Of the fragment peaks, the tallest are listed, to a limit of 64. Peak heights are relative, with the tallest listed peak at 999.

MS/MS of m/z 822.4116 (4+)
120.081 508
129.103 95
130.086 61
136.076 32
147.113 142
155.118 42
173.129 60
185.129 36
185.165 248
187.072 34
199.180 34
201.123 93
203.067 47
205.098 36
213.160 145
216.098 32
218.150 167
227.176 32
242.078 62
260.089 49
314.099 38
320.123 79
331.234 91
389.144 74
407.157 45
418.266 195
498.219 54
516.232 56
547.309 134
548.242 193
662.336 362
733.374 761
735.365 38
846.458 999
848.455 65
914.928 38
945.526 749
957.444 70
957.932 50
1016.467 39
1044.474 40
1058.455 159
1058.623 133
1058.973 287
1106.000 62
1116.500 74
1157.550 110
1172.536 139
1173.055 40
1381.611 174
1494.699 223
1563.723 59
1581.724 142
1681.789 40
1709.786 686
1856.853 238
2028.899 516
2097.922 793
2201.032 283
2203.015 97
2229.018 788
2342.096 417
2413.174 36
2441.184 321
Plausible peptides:
  REFDEGTFRQDLSQFGDSLLVIADESLAK (prob. 99%)
Mods: none | Theoretical neutral mass: 3285.6154 Da | Error: +0.6 ppm | Cleavages seen: 18 of 28 | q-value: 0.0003 | Protein's organism: Bacillus subtilis | Precursor neutral mass: 3285.617 Da | Order taken from the database: R1-D4, E5-D11, S18-L19
Interpreted peaks:
y1 +K 147.11
y2 +A 218.15
y3 +L 331.23
y4 +S 418.27
y5 +E 547.31
y6 +D 662.34
y7 +A 733.37
y8 +I 846.46
y9 +V 945.53
b4 548.24
b11 1381.61
b12 +L 1494.70
b13 +S 1581.72
b14 +Q 1709.79
b15 +F 1856.85
b16^2 +G 957.44
b17 +D 2028.90
b19 +SL 2229.02
b20 +L 2342.10
b21 +V 2441.18
y1-H2O 129.10
y1-NH3 130.09
y2-NH3 201.12
b13-H2O 1563.72
b18-H2O 2097.92
b19-H2O^2 1106.00
a14 1681.79
a19 2201.03
a21 2413.17
IA internal 185.13
LV-CO internal 185.17
EG internal 187.07
LL-CO internal 199.18
DS internal 203.07
FG internal 205.10
LV internal 213.16
SQ internal 216.10
LL internal 227.18
GDS-H2O internal 242.08
GDS internal 260.09
FGD internal 320.12
FGDS internal 407.16
imm(F) 120.08

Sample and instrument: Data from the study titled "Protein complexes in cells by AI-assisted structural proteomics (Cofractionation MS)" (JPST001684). Organism(s): Bacillus subtilis subsp. subtilis str. 168. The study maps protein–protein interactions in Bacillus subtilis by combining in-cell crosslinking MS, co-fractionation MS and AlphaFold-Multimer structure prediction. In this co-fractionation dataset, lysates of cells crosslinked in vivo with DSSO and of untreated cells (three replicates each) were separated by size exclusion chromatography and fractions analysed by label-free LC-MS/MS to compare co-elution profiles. Conditions of this sample: strain: 168. Proteins were proteolysed with trypsin. Data acquired on Q Exactive.